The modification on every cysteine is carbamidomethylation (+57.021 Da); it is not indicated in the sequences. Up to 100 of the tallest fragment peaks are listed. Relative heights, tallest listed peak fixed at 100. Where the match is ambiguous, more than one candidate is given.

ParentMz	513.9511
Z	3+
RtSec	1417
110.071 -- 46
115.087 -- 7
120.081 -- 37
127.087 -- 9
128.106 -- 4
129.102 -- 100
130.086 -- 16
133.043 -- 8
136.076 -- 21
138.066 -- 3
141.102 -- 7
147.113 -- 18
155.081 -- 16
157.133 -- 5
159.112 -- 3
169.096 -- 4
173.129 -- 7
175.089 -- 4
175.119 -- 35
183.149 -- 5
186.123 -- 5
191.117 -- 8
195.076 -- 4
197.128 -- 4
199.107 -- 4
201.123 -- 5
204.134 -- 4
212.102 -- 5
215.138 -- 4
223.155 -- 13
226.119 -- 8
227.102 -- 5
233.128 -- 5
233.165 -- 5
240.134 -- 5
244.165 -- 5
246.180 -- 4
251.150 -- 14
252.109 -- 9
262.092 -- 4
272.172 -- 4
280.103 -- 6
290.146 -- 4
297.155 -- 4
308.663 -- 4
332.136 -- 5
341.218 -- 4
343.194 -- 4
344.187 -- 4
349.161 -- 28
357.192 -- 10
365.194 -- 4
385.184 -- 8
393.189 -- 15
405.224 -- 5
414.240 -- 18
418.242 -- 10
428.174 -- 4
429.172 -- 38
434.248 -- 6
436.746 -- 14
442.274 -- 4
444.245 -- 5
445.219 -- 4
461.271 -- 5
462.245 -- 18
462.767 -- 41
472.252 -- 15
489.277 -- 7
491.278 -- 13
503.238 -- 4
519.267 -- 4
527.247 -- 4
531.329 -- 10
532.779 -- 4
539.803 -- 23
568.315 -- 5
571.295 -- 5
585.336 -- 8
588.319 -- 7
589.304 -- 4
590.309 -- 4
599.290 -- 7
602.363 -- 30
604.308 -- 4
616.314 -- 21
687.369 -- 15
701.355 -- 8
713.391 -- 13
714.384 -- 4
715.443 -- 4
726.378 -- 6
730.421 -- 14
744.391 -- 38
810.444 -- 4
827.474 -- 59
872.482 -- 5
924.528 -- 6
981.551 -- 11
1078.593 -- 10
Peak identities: y7 827.474, imm H 110.071, y8^2 462.767, y1 175.119, y5 602.363, b3 349.161, y10^2 539.803, b6 616.314, y7^2 414.240, b4 462.245, PG internal 155.081, HL internal 251.150, y6 730.421, y9^2 491.278, HL-CO internal 223.155, y6-NH3 713.391, y9 981.551, y4 531.329, y10 1078.593, b7^2 357.192, y3 418.242, PG-CO internal 127.087, NH internal 252.109, PQ internal 226.119, y5-NH3 585.336, b6-NH3 599.290, y8 924.528, b2 212.102, b3-NH3 332.136, HLPG internal 405.224, PQA internal 297.155, NHL internal 365.194, y7-NH3 810.444, b4-NH3 445.219, b6^2 308.663, b2-NH3 195.076, y2 290.146
Best hit: PNHLPGPPQALKDR
How sure: confident
Modifications: none; Chemical formula: C68H110N22O19; Mass error: -0.2 ppm; Matched intensity: 48%; Backbone bonds with an ion: 12 of 13; Neutral mass: 1538.831 Da

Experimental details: Experimental condition: run type: standard. How were the ions fragmented? By HCD. The peptides are synthetic standards.